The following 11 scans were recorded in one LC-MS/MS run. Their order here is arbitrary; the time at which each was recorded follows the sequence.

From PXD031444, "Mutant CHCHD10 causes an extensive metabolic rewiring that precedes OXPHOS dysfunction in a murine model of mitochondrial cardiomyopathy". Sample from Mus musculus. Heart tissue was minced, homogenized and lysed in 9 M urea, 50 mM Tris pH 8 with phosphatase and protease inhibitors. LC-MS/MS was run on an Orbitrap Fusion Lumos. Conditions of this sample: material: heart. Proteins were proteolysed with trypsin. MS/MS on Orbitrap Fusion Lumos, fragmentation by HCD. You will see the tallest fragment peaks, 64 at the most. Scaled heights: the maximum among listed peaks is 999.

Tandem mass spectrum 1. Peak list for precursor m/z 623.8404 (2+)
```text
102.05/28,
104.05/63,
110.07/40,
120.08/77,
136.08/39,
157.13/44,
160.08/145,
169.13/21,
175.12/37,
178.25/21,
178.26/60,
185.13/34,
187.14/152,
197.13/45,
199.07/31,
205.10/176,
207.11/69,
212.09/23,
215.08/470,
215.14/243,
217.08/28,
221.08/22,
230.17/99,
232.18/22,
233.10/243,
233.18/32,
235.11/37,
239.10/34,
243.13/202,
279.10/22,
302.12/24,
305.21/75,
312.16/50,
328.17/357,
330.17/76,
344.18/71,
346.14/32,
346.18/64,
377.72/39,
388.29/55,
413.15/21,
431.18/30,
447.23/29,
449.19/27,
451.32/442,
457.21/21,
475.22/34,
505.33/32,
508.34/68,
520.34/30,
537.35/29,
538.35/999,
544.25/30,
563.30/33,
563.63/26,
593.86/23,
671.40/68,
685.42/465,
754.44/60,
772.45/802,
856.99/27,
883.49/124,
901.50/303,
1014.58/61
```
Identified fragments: 102.05 (E immonium), 104.05 (M immonium), 120.08 (F immonium), 187.14 (int. TL-CO), 197.13 (int. TL-H2O), 199.07 (int. ES-H2O), 205.10 (a2), 207.11 (int. SF-CO), 215.08 (b2-H2O), 215.14 (int. TL), 217.08 (int. ES), 233.10 (b2), 235.11 (int. SF), 243.13 (int. LE), 305.21 (tag ion), 312.16 (int. LES-H2O), 328.17 (b3-H2O), 330.17 (int. LES), 344.18 (int. TLE), 346.18 (b3), 377.72 (y4-H2O++), 447.23 (a4), 451.32 (y1), 457.21 (b4-H2O), 475.22 (b4), 520.34 (y2-H2O), 538.35 (y2), 544.25 (b5-H2O), 685.42 (y3), 754.44 (y4-H2O), 772.45 (y4), 883.49 (y5-H2O), 901.50 (y5), 1014.58 (y6)
Peptide candidates:
* MTLESFSK(tmtpro) [almost certain]
Retention time: 50.1 min

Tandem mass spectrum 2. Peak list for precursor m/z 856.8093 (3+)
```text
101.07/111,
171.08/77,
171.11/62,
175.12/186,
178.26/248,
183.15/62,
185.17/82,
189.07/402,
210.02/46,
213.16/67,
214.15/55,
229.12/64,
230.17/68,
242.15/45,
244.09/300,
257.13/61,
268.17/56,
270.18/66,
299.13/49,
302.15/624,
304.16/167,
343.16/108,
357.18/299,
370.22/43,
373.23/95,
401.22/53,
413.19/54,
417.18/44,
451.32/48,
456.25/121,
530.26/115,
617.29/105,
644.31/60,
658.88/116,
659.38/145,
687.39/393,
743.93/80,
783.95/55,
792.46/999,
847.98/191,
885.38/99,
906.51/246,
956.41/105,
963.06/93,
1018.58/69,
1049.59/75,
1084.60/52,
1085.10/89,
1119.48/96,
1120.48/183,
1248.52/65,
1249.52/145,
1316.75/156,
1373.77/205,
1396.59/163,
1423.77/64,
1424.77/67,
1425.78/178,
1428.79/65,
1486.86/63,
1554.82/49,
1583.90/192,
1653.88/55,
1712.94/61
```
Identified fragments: 101.07 (Q immonium), 171.11 (int. GL), 175.12 (y1), 185.17 (int. LV-CO), 189.07 (b2), 213.16 (int. LV), 214.15 (int. QL-CO), 229.12 (int. VE), 242.15 (int. QL), 244.09 (int. DQ), 268.17 (int. PLG), 270.18 (int. GLV), 302.15 (b3), 304.16 (y2), 343.16 (int. VDQ), 357.18 (int. DQL), 373.23 (a4), 401.22 (b4), 456.25 (int. LVDQ), 530.26 (y4), 617.29 (y5), 644.31 (b6), 658.88 (y9++), 659.38 (y9++ isotope), 687.39 (y10++), 743.93 (y11++), 783.95 (y12-NH3++), 792.46 (y12++), 847.98 (y13-H2O++), 906.51 (y14++), 963.06 (y15++), 1018.58 (y16-NH3++), 1049.59 (y6), 1084.60 (y17++), 1085.10 (y17++ isotope), 1316.75 (y9), 1373.77 (y10), 1486.86 (y11), 1583.90 (y12), 1712.94 (y13)
Peptide candidates:
* MGLVDQLVEPLGPGIK(tmtpro)SPEER [almost certain]
Retention time: 78.5 min

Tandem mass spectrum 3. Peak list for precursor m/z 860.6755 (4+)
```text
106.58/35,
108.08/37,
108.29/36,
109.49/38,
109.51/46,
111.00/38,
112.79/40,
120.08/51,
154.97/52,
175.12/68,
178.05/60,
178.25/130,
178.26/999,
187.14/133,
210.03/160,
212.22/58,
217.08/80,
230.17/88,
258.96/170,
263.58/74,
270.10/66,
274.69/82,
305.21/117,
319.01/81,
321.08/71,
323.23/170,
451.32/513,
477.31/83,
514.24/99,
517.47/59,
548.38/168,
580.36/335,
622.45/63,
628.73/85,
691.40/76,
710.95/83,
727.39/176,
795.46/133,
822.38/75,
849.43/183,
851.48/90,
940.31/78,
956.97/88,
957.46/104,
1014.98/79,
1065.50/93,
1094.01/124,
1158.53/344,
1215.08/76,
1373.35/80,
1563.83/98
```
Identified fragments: 305.21 (tag ion), 451.32 (y1), 580.36 (y2), 691.40 (y3-NH3), 727.39 (b8++), 795.46 (y4), 822.38 (b5), 849.43 (b10++), 957.46 (b12++), 1014.98 (b13++), 1065.50 (b14++), 1094.01 (b15++), 1158.53 (b16++), 1215.08 (b17++)
Peptide candidates:
* (tmtpro)-SGEN(deam)EAQK(tmtpro)EDSEDTGELSESQEK(tmtpro) [highly likely]
Retention time: 32.4 min

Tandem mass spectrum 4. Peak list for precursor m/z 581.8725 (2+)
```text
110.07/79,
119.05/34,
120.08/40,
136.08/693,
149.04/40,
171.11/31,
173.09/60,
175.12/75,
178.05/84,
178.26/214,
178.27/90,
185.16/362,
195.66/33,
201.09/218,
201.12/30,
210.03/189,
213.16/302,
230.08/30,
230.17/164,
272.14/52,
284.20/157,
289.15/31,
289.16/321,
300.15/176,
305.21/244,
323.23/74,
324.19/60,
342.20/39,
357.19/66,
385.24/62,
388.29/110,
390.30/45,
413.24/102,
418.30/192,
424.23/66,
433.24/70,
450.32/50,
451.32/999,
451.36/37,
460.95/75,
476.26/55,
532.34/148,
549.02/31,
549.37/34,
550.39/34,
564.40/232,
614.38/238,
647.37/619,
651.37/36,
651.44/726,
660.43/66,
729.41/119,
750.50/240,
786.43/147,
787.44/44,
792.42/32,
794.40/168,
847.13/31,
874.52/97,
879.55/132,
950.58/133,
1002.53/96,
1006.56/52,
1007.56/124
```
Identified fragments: 185.16 (a2), 213.16 (b2), 284.20 (b3), 300.15 (int. VAE), 305.21 (tag ion), 385.24 (a4), 413.24 (b4), 451.32 (y1), 564.40 (y2), 651.44 (y3), 750.50 (y4), 879.55 (y5), 950.58 (y6)
Peptide candidates:
* LVAEVSLK(tmtpro) [almost certain]
Retention time: 45.8 min

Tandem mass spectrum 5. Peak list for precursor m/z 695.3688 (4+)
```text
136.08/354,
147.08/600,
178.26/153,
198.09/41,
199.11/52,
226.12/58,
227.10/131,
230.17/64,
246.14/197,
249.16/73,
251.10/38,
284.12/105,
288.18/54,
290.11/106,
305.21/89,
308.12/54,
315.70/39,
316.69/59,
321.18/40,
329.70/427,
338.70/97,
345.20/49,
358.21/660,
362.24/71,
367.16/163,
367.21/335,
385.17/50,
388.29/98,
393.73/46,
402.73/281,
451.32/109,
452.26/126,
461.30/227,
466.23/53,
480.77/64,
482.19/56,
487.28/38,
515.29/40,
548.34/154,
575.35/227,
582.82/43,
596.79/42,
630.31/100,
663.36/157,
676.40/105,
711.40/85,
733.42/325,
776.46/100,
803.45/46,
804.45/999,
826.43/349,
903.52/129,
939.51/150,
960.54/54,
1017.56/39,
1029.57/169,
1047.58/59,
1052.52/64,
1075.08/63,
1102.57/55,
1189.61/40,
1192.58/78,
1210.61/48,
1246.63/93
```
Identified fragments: 136.08 (Y immonium), 147.08 (y1), 199.11 (int. PE-CO), 227.10 (int. PE), 246.14 (y2), 251.10 (int. SY), 284.12 (int. PEG), 290.11 (int. GSY-H2O), 305.21 (tag ion), 308.12 (int. GSY), 362.24 (b1), 385.17 (int. PEGT), 461.30 (b2), 548.34 (int. DK(tmtpro)), 575.35 (b3), 630.31 (y6), 663.36 (int. DK(tmtpro)D), 676.40 (b4), 711.40 (int. YDK(tmtpro)), 733.42 (b5), 776.46 (a6), 804.45 (b6), 826.43 (int. YDK(tmtpro)D), 903.52 (b7), 960.54 (b8), 1017.56 (b14++), 1029.57 (b9-H2O), 1047.58 (b9), 1075.08 (b15++)
Peptide candidates:
* (tmtpro)-GVNTGAVGSYIYDK(tmtpro)DPEGTVQ [almost certain]
Retention time: 65.7 min

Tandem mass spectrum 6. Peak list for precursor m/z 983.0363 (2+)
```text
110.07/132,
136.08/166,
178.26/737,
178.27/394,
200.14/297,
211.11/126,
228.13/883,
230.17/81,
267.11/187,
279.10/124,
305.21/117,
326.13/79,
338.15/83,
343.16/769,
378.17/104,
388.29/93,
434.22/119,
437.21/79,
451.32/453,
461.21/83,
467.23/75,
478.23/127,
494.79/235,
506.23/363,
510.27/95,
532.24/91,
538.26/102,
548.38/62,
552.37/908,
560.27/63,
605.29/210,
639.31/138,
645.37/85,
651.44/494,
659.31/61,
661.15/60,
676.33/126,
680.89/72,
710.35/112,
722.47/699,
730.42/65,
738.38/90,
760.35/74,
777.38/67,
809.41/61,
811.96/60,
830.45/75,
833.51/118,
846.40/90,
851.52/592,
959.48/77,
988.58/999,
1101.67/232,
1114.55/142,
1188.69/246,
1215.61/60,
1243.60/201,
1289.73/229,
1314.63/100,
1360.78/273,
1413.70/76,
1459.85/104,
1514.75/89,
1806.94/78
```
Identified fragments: 110.07 (H immonium), 136.08 (Y immonium), 200.14 (a2), 211.11 (b2-NH3), 228.13 (b2), 267.11 (int. HE), 279.10 (int. DY), 305.21 (tag ion), 326.13 (b3-NH3), 338.15 (int. HEA), 343.16 (b3), 378.17 (int. DYV), 437.21 (int. HEAV), 451.32 (y1), 467.23 (int. SIHE), 478.23 (a4), 506.23 (b4), 552.37 (y2), 605.29 (b5), 645.37 (y9++), 651.44 (y3), 659.31 (b6-NH3), 676.33 (b6), 680.89 (y10++), 722.47 (y4), 730.42 (y11++), 760.35 (b7-NH3), 777.38 (b7), 811.96 (y12++), 833.51 (y5-H2O), 846.40 (b8-H2O), 851.52 (y5), 959.48 (b9-H2O), 988.58 (y6), 1101.67 (y7), 1114.55 (b10), 1188.69 (y8), 1215.61 (a11), 1243.60 (b11), 1289.73 (y9), 1314.63 (b12), 1360.78 (y10), 1413.70 (b13), 1459.85 (y11), 1514.75 (b14)
Peptide candidates:
* NLDYVATSIHEAVTK(tmtpro) [almost certain]
Retention time: 62.3 min

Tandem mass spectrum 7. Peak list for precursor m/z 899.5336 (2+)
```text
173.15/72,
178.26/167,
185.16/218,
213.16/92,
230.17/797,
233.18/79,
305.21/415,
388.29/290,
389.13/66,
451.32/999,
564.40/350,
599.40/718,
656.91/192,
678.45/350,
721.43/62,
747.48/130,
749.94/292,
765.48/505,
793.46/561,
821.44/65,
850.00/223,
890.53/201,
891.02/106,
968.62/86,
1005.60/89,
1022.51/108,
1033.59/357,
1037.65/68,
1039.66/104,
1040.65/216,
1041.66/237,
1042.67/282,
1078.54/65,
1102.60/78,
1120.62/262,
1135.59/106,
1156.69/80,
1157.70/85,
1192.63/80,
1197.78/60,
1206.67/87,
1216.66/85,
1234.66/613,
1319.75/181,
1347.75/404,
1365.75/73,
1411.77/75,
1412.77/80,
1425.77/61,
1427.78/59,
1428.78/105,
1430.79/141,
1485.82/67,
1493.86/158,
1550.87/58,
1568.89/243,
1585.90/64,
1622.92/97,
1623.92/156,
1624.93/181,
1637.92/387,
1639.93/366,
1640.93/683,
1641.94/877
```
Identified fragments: 185.16 (a2), 213.16 (b2), 305.21 (tag ion), 389.13 (int. SGED), 451.32 (y1), 564.40 (y2), 599.40 (y5++), 656.91 (y6++), 678.45 (y3), 721.43 (y7++), 747.48 (y4-H2O), 749.94 (y8++), 765.48 (y4), 793.46 (y9++), 850.00 (y10++), 890.53 (parent-H2O++), 891.02 (parent-NH3++), 1005.60 (a7), 1033.59 (b7), 1102.60 (b8-H2O), 1120.62 (b8), 1197.78 (y5), 1206.67 (a9), 1216.66 (b9-H2O), 1234.66 (b9), 1319.75 (a10), 1347.75 (b10), 1585.90 (y9)
Peptide candidates:
* VLSGEDK(tmtpro)SNIK(tmtpro) [almost certain]
Retention time: 26.5 min

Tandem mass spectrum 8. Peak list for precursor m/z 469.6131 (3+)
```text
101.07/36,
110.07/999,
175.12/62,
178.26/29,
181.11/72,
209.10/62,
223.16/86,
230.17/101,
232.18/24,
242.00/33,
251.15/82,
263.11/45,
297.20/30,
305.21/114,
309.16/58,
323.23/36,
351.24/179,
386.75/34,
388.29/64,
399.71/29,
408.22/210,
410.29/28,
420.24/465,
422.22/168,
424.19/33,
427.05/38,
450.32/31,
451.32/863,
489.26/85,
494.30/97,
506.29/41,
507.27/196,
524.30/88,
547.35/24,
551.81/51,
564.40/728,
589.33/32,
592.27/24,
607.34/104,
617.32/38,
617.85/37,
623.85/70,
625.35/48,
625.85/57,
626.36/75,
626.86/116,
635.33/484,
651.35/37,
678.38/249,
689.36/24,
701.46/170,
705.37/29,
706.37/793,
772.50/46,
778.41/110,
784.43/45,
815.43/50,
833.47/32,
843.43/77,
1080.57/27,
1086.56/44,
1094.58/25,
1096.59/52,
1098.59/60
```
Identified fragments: 101.07 (Q immonium), 110.07 (H immonium), 181.11 (int. AH-CO), 209.10 (int. AH), 223.16 (int. HL-CO), 251.15 (int. HL), 305.21 (tag ion), 351.24 (y3++), 386.75 (y4++), 420.24 (b1), 422.22 (b5++), 424.19 (int. SQAH), 451.32 (y1), 489.26 (b2-H2O), 494.30 (y6++), 507.27 (b2), 564.40 (y2), 607.34 (a3), 617.32 (b3-H2O), 635.33 (b3), 678.38 (a4), 701.46 (y3), 706.37 (b4), 772.50 (y4), 815.43 (a5), 843.43 (b5)
Peptide candidates:
* (tmtpro)-N(deam)SQAHLK(tmtpro) [almost certain]
Retention time: 18.3 min

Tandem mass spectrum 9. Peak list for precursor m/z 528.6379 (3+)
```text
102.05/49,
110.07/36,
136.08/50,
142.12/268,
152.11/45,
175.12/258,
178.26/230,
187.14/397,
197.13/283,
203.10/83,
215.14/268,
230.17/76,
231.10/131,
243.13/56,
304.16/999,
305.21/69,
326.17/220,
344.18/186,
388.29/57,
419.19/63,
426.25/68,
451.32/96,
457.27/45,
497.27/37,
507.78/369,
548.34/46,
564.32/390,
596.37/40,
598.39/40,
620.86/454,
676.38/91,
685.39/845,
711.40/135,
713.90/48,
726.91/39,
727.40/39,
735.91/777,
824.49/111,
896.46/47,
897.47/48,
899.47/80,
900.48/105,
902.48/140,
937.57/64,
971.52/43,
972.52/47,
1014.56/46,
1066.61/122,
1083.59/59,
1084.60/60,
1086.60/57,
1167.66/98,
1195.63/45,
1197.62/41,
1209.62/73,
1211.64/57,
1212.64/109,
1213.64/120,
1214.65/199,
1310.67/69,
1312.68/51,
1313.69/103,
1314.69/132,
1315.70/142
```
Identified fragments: 102.05 (E immonium), 136.08 (Y immonium), 175.12 (y1), 187.14 (a2), 197.13 (b2-H2O), 203.10 (int. TE-CO), 215.14 (b2), 231.10 (int. TE), 243.13 (int. EL), 304.16 (y2), 305.21 (tag ion), 326.17 (b3-H2O), 344.18 (b3), 419.19 (y3), 426.25 (y4++), 457.27 (b4), 507.78 (y5++), 548.34 (int. K(tmtpro)D), 564.32 (y6++), 596.37 (int. YK(tmtpro)), 620.86 (y7++), 676.38 (y8-H2O++), 685.39 (y8++), 711.40 (int. YK(tmtpro)D), 726.91 (y9-H2O++), 727.40 (y9-NH3++), 735.91 (y9++), 824.49 (int. LYK(tmtpro)D), 1014.56 (y5)
Peptide candidates:
* ITELLYK(tmtpro)DER [almost certain]
Retention time: 38.4 min

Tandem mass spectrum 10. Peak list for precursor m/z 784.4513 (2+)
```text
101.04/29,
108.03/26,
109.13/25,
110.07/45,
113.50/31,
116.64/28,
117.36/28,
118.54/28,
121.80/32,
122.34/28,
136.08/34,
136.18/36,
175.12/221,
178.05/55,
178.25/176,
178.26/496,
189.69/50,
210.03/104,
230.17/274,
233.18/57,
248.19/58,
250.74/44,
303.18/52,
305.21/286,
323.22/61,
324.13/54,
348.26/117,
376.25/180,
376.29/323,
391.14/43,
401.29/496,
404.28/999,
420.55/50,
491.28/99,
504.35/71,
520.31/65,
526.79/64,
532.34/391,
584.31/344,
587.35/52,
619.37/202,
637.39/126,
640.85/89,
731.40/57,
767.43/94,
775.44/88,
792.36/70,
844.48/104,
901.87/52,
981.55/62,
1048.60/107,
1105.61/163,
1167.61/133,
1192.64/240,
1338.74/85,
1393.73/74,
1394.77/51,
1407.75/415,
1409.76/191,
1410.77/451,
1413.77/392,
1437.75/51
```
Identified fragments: 110.07 (H immonium), 175.12 (y1), 305.21 (tag ion), 324.13 (int. HAD), 348.26 (a1), 376.25 (b1), 401.29 (y3), 491.28 (b8++), 520.31 (b3), 526.79 (b9++), 584.31 (b10++), 587.35 (y5), 640.85 (b11++), 731.40 (b6), 775.44 (parent-H2O++), 844.48 (b7), 981.55 (b8), 1048.60 (y10), 1105.61 (y11), 1167.61 (b10), 1192.64 (y12)
Peptide candidates:
* (tmtpro)-ASGPGGLHADLLR [almost certain]
Retention time: 42.4 min

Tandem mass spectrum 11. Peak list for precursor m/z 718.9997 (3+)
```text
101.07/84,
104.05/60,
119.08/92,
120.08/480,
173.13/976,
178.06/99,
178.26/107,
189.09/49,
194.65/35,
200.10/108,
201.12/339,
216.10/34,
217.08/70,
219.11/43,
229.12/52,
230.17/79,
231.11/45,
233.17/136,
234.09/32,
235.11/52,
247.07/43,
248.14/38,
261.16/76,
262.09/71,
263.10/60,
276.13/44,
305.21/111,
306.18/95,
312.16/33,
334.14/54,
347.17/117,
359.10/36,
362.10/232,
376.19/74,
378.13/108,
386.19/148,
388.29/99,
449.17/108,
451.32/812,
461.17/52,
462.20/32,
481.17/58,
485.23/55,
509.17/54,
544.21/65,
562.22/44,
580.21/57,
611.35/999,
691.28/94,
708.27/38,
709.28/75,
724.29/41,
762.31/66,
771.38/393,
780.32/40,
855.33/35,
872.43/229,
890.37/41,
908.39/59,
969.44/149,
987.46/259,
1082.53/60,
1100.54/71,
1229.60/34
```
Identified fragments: 101.07 (Q immonium), 104.05 (M immonium), 120.08 (F immonium), 173.13 (a2), 189.09 (int. DT-CO), 200.10 (int. AQ), 201.12 (b2), 217.08 (int. DT), 219.11 (int. FA), 229.12 (int. LD), 233.17 (int. FL-CO), 234.09 (int. TC(cam)-CO), 235.11 (int. DF-CO), 247.07 (int. MD), 248.14 (int. QF-CO), 261.16 (int. FL), 262.09 (int. TC(cam)), 263.10 (int. DF), 276.13 (int. QF), 305.21 (tag ion), 306.18 (y2++), 334.14 (int. DFA), 347.17 (int. FAQ), 362.10 (int. MDD), 376.19 (int. FLD), 378.13 (int. DDF), 386.19 (y3++), 449.17 (int. DDFA), 451.32 (y1), 461.17 (int. VMDD), 462.20 (int. DFAQ), 485.23 (y5-H2O++), 509.17 (int. MDDF), 544.21 (b5-H2O), 562.22 (b5), 611.35 (y2), 691.28 (b6-H2O), 709.28 (b6), 762.31 (b7-H2O), 771.38 (y3), 780.32 (b7), 872.43 (y4), 890.37 (b8-H2O), 908.39 (b8), 969.44 (y5-H2O), 987.46 (y5), 1082.53 (y6-H2O), 1100.54 (y6), 1229.60 (y7-H2O)
Peptide candidates:
* TVMDDFAQFLDTC(cam)C(cam)K(tmtpro) [almost certain]
Retention time: 96.5 min